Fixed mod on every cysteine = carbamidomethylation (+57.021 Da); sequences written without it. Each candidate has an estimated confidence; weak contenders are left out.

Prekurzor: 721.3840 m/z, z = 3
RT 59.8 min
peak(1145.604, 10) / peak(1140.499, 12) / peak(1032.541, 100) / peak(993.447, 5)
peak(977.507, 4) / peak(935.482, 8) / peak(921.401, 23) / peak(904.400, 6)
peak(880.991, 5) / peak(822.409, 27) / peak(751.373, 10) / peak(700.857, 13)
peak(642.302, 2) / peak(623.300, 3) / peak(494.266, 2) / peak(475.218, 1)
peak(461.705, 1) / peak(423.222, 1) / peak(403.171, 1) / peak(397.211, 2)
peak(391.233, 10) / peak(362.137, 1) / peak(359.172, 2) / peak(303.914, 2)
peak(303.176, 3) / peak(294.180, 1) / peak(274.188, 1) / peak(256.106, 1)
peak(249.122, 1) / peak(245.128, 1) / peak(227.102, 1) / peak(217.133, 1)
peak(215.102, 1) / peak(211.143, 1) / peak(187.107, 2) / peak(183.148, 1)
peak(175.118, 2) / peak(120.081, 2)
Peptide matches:
#1 ETMIAGGPFILPLAQEYGVR: 0.90
PTMs: none; Error: +2.8 ppm; Bonds covered: 9 of 19; Protein: 1-deoxy-D-xylulose-5-phosphate reductoisomerase (PPAR00522_LOCUS13279, A0A7S0YID7); Residues: 179-198; Neutral mass: 2161.130 Da
Assigned peaks:
- 175.118: y(1)
- 274.188: y(2)
- 494.266: y(4)
- 751.373: y(6)
- 822.409: y(7)
- 935.482: y(8)
- 1032.541: y(9)
- 362.137: b(3)
- 475.218: b(4)
- 642.302: b(7)-H2O
- 183.148: internal LP-CO
- 211.143: internal LP
- 217.133: internal PF-CO
- 245.128: internal PF
- 359.172: internal GGPF
- 120.081: F immonium

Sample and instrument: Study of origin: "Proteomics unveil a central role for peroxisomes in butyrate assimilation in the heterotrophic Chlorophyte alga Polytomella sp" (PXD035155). The sample originates from Polytomella sp. SAG 198.80. Recorded for this sample: strain: SAG 198.80; material: cells; medium: HAP medium with acetate (1 gC/L); time: exponential growth phase. Cleavage enzyme: trypsin. The experiment used Q Exactive HF as its mass spectrometer.